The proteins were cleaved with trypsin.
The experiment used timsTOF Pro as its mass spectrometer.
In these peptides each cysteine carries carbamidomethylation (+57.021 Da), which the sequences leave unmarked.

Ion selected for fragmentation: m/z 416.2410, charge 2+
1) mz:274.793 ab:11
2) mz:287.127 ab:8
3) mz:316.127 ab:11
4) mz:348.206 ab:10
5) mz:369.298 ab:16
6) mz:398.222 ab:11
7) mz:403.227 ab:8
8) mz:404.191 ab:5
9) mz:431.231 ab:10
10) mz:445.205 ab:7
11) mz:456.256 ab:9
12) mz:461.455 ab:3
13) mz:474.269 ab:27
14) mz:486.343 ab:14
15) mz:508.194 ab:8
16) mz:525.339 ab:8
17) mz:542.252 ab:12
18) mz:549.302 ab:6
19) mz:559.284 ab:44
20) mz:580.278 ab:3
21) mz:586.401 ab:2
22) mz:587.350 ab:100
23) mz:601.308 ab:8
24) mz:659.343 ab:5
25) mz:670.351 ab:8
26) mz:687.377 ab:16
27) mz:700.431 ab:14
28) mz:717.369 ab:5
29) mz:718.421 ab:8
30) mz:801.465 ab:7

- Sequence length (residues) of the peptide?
  Peptide length = 7 residues.

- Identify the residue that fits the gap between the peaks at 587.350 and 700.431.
  Gap of 113.081 observed, consistent with residue mass 113.084 for leucine or isoleucine (L/I).

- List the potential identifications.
  MLLAVER [secure]

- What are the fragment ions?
  y3 at 403.227 | y4-H2O at 456.256 | y4 at 474.269 | y5 at 587.350 | y6 at 700.431

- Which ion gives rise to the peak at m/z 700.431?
  The peak at m/z 700.431 comes from y6, that is, the last 6 residues (LLAVER), charge 1+.

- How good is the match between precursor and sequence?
  Computed m/z 416.2415, giving -1.2 ppm error.